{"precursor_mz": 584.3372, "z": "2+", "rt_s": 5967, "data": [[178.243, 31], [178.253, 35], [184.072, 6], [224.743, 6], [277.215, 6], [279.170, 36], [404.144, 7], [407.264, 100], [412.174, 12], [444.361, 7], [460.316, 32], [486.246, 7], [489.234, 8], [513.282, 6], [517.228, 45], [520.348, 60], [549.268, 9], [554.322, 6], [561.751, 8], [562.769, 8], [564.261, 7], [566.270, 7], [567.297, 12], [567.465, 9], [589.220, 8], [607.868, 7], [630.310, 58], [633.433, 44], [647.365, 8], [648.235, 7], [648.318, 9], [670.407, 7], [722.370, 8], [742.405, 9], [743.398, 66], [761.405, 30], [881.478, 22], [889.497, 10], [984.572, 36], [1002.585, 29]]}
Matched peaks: 279.170 [y2+ +LF] | 407.264 [y3+ +K] | 520.348 [y4+ +L] | 633.433 [y5+ +L] | 648.318 [b5+] | 761.405 [b6+ +L] | 889.497 [b7+ +K] | 1002.585 [b8+ +L] | 404.144 [b3-H2O+] | 517.228 [b4-H2O+] | 630.310 [b5-H2O+] | 743.398 [b6-H2O+] | 984.572 [b8-H2O+]
Best match: EEYLLLKLF
Match probability: 99%
Formula: C58H90N10O15 | Precursor mass error: +1.0 ppm | Intensity explained: 64% | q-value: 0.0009 | From protein: Ras GTPase-activating-like protein IQGAP2 (IQGAP2, Q13576) | Precursor neutral mass: 1166.660 Da | Stretches of unproven order: E1-L4

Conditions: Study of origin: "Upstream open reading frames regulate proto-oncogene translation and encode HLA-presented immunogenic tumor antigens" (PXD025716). Species of origin: Homo sapiens. Keep in mind that nobody digested this sample with a protease before measuring it. Fragmentation | CID.